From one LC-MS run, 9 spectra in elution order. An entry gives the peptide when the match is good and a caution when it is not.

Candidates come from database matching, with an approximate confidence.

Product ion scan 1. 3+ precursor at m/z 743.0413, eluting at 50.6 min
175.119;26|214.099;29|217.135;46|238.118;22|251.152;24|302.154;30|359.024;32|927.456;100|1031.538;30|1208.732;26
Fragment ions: 175.119 y1 +R, 1031.538 y10, 927.456 y18 2+, 302.154 b3 +MIG, 217.135 a2
Possible peptides:
* MIGAPPGYVGHDAGGQLTESLR isolated at M+1, probability 60%

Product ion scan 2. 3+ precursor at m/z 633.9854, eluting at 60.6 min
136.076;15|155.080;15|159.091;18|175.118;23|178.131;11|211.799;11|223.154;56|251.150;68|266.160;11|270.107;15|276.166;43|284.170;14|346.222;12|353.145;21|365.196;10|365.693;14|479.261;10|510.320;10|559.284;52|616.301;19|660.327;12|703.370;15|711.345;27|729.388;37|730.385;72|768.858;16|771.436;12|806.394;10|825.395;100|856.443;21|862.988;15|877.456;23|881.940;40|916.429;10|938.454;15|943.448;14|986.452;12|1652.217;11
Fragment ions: 175.118 y1 +R, 276.166 y2 +T, 559.284 y5 +PGE, 660.327 y6 +T, 856.443 y8 +PV, 711.345 y13 2+, 768.858 y14 2+ +D, 825.395 y15 2+ +L, 881.940 y16 2+ +L, 251.150 b2 +HL, 479.261 b4 +LD, 943.448 b8, 346.222 b3-H2O, 223.154 a2, 155.080 int. PG
Possible peptides:
* HLLDLVDDTPVTPGETR plus a sodium ion in place of a proton (+21.982 Da), site not determined, probability 90%

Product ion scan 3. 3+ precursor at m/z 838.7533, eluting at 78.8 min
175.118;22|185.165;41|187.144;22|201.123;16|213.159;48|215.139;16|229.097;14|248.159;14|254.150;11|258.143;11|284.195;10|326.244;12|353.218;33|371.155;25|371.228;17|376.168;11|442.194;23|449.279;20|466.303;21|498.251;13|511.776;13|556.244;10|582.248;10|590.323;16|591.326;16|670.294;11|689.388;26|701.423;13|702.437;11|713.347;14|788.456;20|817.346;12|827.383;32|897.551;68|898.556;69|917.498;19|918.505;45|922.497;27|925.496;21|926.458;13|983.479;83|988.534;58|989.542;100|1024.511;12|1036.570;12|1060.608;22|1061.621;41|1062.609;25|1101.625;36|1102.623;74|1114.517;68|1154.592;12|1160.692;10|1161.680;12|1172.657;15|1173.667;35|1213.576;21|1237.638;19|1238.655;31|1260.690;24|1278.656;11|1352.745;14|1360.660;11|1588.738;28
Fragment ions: 248.159 y2 +TK, 498.251 y4 +SY, 713.347 y6 +NT, 827.383 y7 +N, 926.458 y8 +V, 983.479 y9 +G, 1114.517 y10 +M, 1213.576 y11 +V, 1360.660 y12 +F, 1588.738 y14 +PM, 213.159 b2 +VI, 326.244 b3 +I, 925.496 b10, 466.303 b5-H2O, 185.165 a2, 371.155 int. PSAD, 376.168 int. PMF, 442.194 int. PSADA
Possible peptides:
* VIISAPSADAPMFVMGVNNTSYTK isolated at M+1, probability 99%
Matched intensity: 30%

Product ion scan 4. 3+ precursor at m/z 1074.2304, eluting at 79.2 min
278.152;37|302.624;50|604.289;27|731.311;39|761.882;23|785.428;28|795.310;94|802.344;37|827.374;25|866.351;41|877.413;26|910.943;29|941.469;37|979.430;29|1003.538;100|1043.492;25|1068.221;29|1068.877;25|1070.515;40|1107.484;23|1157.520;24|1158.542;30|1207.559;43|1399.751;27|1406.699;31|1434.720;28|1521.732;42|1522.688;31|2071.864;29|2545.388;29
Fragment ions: 278.152 y2 +MK, 941.469 y8, 1070.515 y9 +E, 1207.559 y10 +H, 604.289 y10 2+, 1521.732 y14, 910.943 y17 2+ +GLE, 785.428 b7, 1003.538 b9 +FA, 1399.751 b13, 1406.699 b27-NH3 2+, 1068.221 p-NH3 3+
Possible peptides:
* FRAPEALFAPSVLGLESGGIHETTFNSIMK isolated at M+1, probability 90%
Matched intensity: 44%

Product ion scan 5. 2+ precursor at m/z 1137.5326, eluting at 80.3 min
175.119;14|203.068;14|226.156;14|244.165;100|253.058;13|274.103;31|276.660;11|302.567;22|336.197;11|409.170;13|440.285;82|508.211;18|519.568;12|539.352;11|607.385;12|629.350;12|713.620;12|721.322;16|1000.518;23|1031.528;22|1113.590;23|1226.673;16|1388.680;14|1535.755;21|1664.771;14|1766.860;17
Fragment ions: 244.165 y2 +PK, 440.285 y4 +PV, 539.352 y5 +V, 1031.528 y9, 1388.680 y12 +DLE, 1535.755 y13 +F, 203.068 b2 +SD, 274.103 b3 +A, 508.211 b5 +YA, 226.156 y2-H2O
Possible peptides:
* SDAYATEFDLEAEEYVPVPK isolated at M+1, probability 90%
Matched intensity: 57%

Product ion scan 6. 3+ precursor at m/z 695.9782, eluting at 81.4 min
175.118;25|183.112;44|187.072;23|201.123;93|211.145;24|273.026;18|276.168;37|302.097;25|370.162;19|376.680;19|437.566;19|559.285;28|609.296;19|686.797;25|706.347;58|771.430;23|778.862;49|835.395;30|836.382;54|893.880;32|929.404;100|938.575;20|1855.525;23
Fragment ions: 175.118 y1 +R, 276.168 y2 +T, 559.285 y5 +GPE, 706.347 y6 +F, 835.395 y7 +E, 686.797 y12 2+, 778.862 y14 2+ +AI, 836.382 y15 2+ +D, 893.880 y16 2+ +D, 929.404 y17 2+ +A, 201.123 a2, 187.072 int. AD, 302.097 int. ADD
Possible peptides:
* EVADDAISAVEEEFGPETR, carrying a sodium ion in place of a proton (+21.982 Da) at an undetermined site, probability 90%

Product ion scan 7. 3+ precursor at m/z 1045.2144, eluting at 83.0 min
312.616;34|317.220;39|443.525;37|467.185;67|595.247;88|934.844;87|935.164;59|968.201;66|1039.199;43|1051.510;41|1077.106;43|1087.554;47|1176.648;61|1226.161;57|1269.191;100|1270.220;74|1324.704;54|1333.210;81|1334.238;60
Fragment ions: 317.220 y3 +GIK, 1269.191 y24 2+, 1333.210 y25 2+ +Q, 467.185 b4, 595.247 b5 +Q, 1324.704 y25-NH3 2+
Possible peptides:
* DDVHQSVQAQQLALALRDEVVDLEAAGIK isolated at M+2, probability 50%

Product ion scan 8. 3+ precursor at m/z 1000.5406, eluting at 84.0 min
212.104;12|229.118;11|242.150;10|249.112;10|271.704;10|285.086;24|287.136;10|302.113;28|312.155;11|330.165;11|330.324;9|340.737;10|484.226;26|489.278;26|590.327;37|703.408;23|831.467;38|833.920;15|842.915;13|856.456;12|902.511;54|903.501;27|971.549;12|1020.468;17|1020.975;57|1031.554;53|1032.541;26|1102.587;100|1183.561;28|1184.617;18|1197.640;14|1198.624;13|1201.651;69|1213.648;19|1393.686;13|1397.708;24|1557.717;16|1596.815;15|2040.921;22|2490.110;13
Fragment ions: 489.278 y4, 590.327 y5 +T, 703.408 y6 +L, 831.467 y7 +Q, 902.511 y8 +A, 1031.554 y9 +E, 1102.587 y10 +A, 1201.651 y11 +V, 1213.648 y22 2+, 229.118 b2 +ID, 330.165 b3 +T, 1197.640 b10, 1397.708 b12 +AE, 1596.815 b14 +AQ, 1184.617 y11-NH3, 856.456 y16-H2O 2+, 312.155 b3-H2O, 833.920 b15-NH3 2+, 242.150 int. QL, 287.136 int. AQS
Possible peptides:
* IDTLEQELVRAEAQSLVAEAQLTNVTR isolated at M+2, probability 99%
Matched intensity: 59%

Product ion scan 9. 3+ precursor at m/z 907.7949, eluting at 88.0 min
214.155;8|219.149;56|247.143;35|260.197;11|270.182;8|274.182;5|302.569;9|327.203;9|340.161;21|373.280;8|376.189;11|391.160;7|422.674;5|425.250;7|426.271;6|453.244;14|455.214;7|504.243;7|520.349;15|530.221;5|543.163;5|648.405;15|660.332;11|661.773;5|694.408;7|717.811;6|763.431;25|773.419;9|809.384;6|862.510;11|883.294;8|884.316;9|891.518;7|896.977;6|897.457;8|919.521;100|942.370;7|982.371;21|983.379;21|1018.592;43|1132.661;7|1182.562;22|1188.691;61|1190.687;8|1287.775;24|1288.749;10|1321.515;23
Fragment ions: 260.197 y2 +LK, 373.280 y3 +L, 520.349 y4 +F, 648.405 y5 +Q, 763.431 y6 +D, 862.510 y7 +V, 919.521 y8 +G, 1018.592 y9 +V, 1188.691 y11 +GL, 1287.775 y12 +V, 247.143 b2 +FV, 376.189 b3 +E, 883.294 b7, 982.371 b8 +V, 1321.515 b12, 219.149 a2, 270.182 int. IVG, 327.203 int. NIV, 340.161 int. PAGN, 391.160 int. DQF, 453.244 int. PAGNI, 504.243 int. DQFL, 983.379 b8 isotope
Possible peptides:
* FVEPIEDVPAGNIVGLVGVDQFLLK + an iron(III) ion in place of three protons (+52.911 Da) (site open), probability 90%

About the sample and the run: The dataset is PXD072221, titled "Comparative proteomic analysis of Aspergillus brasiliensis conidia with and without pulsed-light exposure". Taxonomy: Aspergillus brasiliensis CBS 101740. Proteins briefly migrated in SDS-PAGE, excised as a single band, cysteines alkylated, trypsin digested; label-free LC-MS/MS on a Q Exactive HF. Experimental condition: strain: CBS 101740; material: conidia; treatment: pulsed light; dose: 1.24 J/cm2. The digesting enzyme was trypsin. The instrument used was Q Exactive HF.